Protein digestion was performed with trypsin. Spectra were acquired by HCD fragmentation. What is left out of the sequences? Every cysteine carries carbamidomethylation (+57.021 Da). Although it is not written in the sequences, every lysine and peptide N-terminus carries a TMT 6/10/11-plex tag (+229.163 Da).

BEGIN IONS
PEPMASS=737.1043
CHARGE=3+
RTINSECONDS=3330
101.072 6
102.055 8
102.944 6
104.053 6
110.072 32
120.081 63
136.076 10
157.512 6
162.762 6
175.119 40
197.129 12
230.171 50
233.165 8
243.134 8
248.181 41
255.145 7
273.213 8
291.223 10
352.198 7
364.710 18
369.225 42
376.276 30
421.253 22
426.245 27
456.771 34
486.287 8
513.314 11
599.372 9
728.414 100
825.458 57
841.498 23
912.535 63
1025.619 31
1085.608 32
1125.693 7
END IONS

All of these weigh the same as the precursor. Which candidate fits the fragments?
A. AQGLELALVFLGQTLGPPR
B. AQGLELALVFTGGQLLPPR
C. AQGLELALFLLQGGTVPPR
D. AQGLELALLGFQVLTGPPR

A, AQGLELALVFLGQTLGPPR. Matching b and y ions: 11 for A, 9 for B, 8 for C and 9 for D.

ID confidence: 0.99
Identified fragments:
101.072 → Q immonium
102.055 → E immonium
120.081 → F immonium
175.119 → y1
230.171 → intact tag
243.134 → internal LE
255.145 → y2-NH3
273.213 → a1
352.198 → y3-NH3
369.225 → y3
426.245 → y4
486.287 → b3
599.372 → b4
728.414 → b5
825.458 → y8
841.498 → b6
912.535 → b7
1025.619 → b8
1085.608 → y10